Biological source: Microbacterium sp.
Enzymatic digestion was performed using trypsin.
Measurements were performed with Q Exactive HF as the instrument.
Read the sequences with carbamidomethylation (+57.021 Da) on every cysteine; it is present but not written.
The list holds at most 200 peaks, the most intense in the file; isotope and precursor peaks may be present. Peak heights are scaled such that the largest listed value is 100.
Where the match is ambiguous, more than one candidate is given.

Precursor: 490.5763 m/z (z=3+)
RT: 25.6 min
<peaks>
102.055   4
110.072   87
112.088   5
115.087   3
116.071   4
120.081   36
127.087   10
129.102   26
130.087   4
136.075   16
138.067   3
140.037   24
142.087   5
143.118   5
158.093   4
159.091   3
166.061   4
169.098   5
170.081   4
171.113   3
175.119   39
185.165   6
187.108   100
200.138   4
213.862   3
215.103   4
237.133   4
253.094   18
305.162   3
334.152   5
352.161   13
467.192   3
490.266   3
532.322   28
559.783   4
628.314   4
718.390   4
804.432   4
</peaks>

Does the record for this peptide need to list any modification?
The answer is no.

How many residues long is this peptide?
12 residues.

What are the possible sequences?
DVHDERGEPLFR
Estimated confidence: 0.99
Not ruled out: nothing close

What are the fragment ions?
102.055 is E immonium; 110.072 is H immonium; 112.088 is R-NH3 immonium; 120.081 is F immonium; 158.093 is y1-NH3+; 175.119 is y1+; 187.108 is a2+; 215.103 is b2+; 237.133 is int(VH); 253.094 is int(HD); 305.162 is y2-NH3+; 334.152 is b3-H2O+; 352.161 is b3+; 467.192 is b4+; 532.322 is y4+; 559.783 is y9++; 628.314 is y10++; 718.390 is y6+

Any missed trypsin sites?
Cleavage was missed after R6, for a total of 1.